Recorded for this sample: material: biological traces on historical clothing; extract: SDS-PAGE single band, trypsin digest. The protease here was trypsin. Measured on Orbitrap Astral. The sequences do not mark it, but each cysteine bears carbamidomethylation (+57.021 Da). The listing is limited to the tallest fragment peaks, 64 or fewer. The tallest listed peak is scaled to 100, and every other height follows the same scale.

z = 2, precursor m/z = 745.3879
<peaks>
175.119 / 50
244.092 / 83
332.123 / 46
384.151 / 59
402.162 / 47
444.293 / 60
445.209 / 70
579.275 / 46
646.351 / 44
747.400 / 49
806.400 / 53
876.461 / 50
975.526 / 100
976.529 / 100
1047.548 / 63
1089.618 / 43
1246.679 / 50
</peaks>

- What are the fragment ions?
  175.119 = y1; 244.092 = b2; 384.151 = b4-H2O; 402.162 = b4; 444.293 = y4; 646.351 = y6; 876.461 = y8; 975.526 = y9; 976.529 = y9 M+1; 1246.679 = y12

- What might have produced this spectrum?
  1. NEGTIVMVSDGIVR, 0.99

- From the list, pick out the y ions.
  y1, y4, y6, y8, y9 and y12.

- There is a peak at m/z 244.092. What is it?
  The m/z 244.092 peak is b2, meaning the first 2 residues (NE), charge 1+.

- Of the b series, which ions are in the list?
  b2 and b4.

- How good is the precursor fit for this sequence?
  m/z calculated: 745.3876. Resulting error: +0.4 ppm.